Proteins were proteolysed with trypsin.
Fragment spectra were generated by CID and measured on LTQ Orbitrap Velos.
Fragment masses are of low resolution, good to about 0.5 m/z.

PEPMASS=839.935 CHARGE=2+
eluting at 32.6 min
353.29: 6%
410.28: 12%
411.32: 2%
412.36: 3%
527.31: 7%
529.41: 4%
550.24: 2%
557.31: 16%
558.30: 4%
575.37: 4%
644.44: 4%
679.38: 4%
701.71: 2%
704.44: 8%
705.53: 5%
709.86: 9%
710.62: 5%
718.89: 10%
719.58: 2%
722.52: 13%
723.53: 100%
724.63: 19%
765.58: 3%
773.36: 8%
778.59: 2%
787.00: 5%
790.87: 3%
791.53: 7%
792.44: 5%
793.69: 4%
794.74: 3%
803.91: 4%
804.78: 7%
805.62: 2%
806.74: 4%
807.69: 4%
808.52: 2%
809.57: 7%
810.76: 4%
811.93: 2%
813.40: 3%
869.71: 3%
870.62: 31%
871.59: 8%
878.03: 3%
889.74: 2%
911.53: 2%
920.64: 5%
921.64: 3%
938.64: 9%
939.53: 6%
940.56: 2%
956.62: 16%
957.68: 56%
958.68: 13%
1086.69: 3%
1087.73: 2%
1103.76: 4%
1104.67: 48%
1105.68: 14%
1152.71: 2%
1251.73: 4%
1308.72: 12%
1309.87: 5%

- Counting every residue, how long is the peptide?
  The peptide is 14 residues long.

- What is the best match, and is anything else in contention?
  EIQGFFSFPVDNLR[Label:13C(6)15N(4)]
Probability correct: 0.99

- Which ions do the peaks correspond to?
  412.36 [y3]; 723.53 [y6]; 870.62 [y7]; 957.68 [y8]; 1104.67 [y9]; 1251.73 [y10]; 1308.72 [y11]; 718.89 [y12^2+]; 575.37 [b5]; 722.52 [b6]; 809.57 [b7]; 956.62 [b8]; 1152.71 [b10]; 1086.69 [y9-H2O]; 353.29 [b3-H2O]; 410.28 [b4-H2O]; 557.31 [b5-H2O]; 704.44 [b6-H2O]; 791.53 [b7-H2O]; 938.64 [b8-H2O]; 724.63 [y6 M+1]; 810.76 [b7 M+1]; 871.59 [y7 M+1]; 958.68 [y8 M+1]; 1105.68 [y9 M+1]; 1309.87 [y11 M+1]

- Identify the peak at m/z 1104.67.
  m/z 1104.67 corresponds to y9, i.e. the last 9 residues (FSFPVDNLR), charge 1+.

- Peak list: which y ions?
  y3, y6, y7, y8, y9, y10, y11 and y12.

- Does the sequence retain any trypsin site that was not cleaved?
  No, none.

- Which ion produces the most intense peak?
  m/z 723.53 is due to y6, that is, the last 6 residues (PVDNLR), charge 1+.